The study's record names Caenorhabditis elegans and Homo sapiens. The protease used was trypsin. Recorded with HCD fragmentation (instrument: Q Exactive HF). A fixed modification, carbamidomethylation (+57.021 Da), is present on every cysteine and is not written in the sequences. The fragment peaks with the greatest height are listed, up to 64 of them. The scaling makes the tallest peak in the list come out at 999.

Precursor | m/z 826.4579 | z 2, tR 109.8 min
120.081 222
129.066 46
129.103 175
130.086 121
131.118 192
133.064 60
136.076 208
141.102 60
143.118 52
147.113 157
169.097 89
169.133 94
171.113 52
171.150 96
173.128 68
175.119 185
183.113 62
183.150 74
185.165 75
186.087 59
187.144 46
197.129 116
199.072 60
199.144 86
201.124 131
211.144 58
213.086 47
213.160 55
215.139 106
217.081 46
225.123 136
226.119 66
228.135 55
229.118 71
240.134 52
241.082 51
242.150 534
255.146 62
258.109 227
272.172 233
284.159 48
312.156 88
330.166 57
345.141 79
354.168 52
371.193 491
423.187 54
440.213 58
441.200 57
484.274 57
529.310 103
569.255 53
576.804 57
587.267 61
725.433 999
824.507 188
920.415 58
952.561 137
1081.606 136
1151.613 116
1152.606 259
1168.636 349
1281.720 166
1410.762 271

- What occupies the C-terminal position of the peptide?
  R (arginine).

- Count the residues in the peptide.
  Peptide length = 15 residues.

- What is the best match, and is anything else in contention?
  IQELSEQVPVGSIPR (confidence 99%)

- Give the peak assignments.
  y(1) at 175.119; y(2) at 272.172; y(5) at 529.310; y(7) at 725.433; y(8) at 824.507; y(9) at 952.561; y(10) at 1081.606; y(11) at 1168.636; y(12) at 1281.720; y(13) at 1410.762; b(2) at 242.150; b(3) at 371.193; b(4) at 484.274; y(2)-NH3 at 255.146; y(11)-NH3 at 1151.613; b(2)-NH3 at 225.123; b(3)-NH3 at 354.168; int. VP-CO at 169.133; int. LS-CO at 173.128; int. LS-H2O at 183.113; int. IP-CO at 183.150; int. VP at 197.129; int. SE-H2O at 199.072; int. LS at 201.124; int. IP at 211.144; int. SE at 217.081; int. QV at 228.135; int. QE at 258.109; int. ELS-H2O at 312.156; int. ELS at 330.166; int. SEQ at 345.141

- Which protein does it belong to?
  DNA replication licensing factor MCM7 (mcm-7, O16297, Caenorhabditis elegans), residues 250 to 264.

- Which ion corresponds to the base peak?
  The ion at m/z 725.433 is y(7), corresponding to the last 7 residues (PVGSIPR), charge 1+.